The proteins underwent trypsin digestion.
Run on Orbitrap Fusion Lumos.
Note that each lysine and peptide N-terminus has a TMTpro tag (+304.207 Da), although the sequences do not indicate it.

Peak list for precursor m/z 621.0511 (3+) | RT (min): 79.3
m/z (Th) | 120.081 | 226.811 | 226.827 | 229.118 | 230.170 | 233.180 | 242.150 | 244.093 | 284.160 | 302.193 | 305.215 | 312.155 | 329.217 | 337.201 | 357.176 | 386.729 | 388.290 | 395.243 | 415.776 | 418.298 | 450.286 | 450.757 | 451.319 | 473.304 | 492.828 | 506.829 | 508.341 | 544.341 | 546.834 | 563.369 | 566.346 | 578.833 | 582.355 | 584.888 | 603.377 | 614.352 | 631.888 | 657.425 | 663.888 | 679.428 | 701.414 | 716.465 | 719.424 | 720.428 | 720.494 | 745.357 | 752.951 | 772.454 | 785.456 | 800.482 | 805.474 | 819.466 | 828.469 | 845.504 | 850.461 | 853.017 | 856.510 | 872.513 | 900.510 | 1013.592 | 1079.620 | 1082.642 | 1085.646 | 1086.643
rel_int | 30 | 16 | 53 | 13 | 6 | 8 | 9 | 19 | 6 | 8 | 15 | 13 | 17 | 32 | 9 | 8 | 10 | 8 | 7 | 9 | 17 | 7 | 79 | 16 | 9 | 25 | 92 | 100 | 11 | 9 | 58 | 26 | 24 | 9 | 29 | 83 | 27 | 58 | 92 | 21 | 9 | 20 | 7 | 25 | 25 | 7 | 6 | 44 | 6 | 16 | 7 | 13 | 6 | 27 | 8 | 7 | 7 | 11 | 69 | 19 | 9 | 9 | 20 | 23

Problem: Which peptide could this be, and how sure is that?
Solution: PAAIDQLQVLGK (99%)

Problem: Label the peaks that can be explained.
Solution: 544.34 is b3+, 508.34 is y2+, 451.32 is y1+, 900.51 is b6+, 657.43 is b4+, 772.45 is b5+, 720.49 is y4+, 1013.59 is b7+, 473.30 is b2+, 305.22 is cleaved tag, 872.51 is a6+, 357.18 is internal-IDQ

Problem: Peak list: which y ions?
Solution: y1, y2 and y4.

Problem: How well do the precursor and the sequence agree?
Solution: Taking 621.0516 as the calculated m/z, the error equals -0.8 ppm.

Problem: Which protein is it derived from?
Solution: Signal recognition particle protein (srp54, Q6ML93), residues 148 to 159.

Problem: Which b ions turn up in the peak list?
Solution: b2, b3, b4, b5, b6 and b7.